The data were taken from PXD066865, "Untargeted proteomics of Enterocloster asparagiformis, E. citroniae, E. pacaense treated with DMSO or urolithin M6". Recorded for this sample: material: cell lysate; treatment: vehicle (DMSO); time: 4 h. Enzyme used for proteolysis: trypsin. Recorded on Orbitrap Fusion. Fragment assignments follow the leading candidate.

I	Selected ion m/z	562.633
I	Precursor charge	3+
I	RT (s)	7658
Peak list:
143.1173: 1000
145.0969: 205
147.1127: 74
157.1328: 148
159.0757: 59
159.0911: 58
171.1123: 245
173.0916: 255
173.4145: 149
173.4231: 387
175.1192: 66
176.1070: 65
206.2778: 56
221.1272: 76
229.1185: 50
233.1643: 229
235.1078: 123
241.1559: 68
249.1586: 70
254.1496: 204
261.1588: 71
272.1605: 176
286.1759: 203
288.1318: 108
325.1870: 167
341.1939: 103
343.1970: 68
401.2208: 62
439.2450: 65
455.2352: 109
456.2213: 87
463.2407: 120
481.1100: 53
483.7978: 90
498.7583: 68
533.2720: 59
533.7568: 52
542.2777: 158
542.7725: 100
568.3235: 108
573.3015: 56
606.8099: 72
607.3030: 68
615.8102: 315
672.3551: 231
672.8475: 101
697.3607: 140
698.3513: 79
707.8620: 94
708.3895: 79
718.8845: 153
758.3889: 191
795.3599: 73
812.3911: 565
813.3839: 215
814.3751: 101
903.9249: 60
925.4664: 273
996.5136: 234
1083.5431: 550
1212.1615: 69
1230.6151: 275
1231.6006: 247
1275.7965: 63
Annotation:
143.1173 → a2
812.3911 → y7
1083.5431 → y10
615.8102 → y11 2+
1230.6151 → y11
925.4664 → y8
173.0916 → internal TA
171.1123 → b2
996.5136 → y9
672.3551 → y12 2+
233.1643 → internal IF-CO
145.0969 → internal TA-CO
254.1496 → b3-H2O
286.1759 → internal ITA
758.3889 → y14 2+
272.1605 → b3
325.1870 → b4-H2O
542.2777 → y10 2+
697.3607 → y6
235.1078 → internal FS
463.2407 → y8 2+
455.2352 → y4
568.3235 → y5
341.1939 → y3
707.8620 → y13 2+
147.1127 → y1
795.3599 → y7-NH3
606.8099 → y11-H2O 2+
261.1588 → internal IF
343.1970 → b4
498.7583 → y9 2+
607.3030 → y11-NH3 2+
533.2720 → y10-H2O 2+
159.0757 → internal SA
533.7568 → y10-NH3 2+
229.1185 → internal LD
Call: GITAIFSALDEINGHK
ID confidence: 0.99
Mods: none
Elemental formula: C75H120N20O24
Monoisotopic mass: 1684.8784 Da
Bonds covered: 13 of 15
Source protein: Orotate phosphoribosyltransferase (ABID13_004185, A0AA41FAM2)